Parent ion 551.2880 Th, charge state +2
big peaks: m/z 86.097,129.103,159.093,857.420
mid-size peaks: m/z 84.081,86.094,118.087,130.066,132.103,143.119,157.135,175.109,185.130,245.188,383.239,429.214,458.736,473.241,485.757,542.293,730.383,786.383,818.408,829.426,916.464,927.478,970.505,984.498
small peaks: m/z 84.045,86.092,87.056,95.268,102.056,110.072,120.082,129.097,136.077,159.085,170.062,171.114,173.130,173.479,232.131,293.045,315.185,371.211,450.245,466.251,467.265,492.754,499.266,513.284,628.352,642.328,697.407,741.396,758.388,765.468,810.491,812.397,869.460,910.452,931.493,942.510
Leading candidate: KLAQENGWGV (prob. 0.90)
Calculated mass: 1100.5615 Da
Precursor mass error: -0.0 ppm
Observed mass: 1100.561 Da
Stretches of unproven order: K1-G7
Fragment annotation: 84.045 is immonium E-H2O | 84.081 is immonium K-NH3 | 86.097 is immonium L/I | 87.056 is immonium N | 102.056 is immonium E | 118.087 is y1 | 159.093 is immonium W | 175.109 is y2 | 492.754 is b9^2 | 542.293 is p-H2O^2 | 741.396 is b7 | 910.452 is b8-NH3 | 927.478 is b8 | 984.498 is b9
Looks chimeric with: ALWKEPGSNV [z=2] - 185.130 is b2 | 232.131 is y2 | 371.211 is b3 | 473.241 is y5 | 628.352 is b5 | 730.383 is y7 | 869.460 is b8 | 916.464 is y8

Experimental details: Derived from Homo sapiens. These are peptides measured without any protease digest. Note that the data were acquired on Orbitrap Fusion with HCD fragmentation.